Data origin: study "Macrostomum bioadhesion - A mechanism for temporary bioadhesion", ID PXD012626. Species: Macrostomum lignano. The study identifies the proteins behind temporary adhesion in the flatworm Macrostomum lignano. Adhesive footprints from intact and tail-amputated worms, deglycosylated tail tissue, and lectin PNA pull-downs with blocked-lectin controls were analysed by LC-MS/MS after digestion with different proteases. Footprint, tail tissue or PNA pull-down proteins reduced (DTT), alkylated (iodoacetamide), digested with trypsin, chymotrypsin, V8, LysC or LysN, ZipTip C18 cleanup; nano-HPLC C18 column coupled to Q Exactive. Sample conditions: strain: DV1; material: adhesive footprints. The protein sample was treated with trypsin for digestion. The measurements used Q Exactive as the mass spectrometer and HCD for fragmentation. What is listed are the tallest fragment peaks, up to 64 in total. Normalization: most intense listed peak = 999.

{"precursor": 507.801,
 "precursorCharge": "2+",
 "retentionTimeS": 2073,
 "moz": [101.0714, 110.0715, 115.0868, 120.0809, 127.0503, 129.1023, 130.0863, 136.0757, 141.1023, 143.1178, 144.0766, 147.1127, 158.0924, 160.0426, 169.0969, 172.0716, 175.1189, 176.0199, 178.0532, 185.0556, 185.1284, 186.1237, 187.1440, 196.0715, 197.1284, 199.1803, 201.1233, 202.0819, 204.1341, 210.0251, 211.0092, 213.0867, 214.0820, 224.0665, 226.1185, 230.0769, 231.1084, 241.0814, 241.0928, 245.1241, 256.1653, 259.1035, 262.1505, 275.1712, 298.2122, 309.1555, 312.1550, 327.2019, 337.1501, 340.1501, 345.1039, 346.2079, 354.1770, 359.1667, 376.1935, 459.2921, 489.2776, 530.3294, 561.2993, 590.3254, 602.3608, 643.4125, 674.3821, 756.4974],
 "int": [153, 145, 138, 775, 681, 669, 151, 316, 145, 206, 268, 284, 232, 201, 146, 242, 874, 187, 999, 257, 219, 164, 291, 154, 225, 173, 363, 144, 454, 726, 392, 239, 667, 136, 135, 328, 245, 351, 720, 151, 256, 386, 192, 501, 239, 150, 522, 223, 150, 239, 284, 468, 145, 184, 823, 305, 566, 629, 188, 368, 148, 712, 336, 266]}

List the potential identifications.
[Carbamidomethyl]-NSIIALAAGK (fairly high, 90%)

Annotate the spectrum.
b2-H2O	241.0928
y7	643.4125
y1-H2O	129.1023
y6	530.3294
y3	275.1712
y4	346.2079
y2	204.1341
b2	259.1035
y5	459.2921
y1	147.1127
a1	144.0766
y8	756.4974
int(ALA)	256.1653
a2	231.1084
b1	172.0716
int(IIA)	298.2122
int(ALAA)	327.2019
y2-H2O	186.1237
y1-NH3	130.0863
b3-H2O	354.1770

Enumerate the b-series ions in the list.
b1 and b2.

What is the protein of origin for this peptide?
Large ribosomal subunit protein eL14 (A0A1I8HNV9), residues 121 to 130 (not unique: other genes encoding it, 2).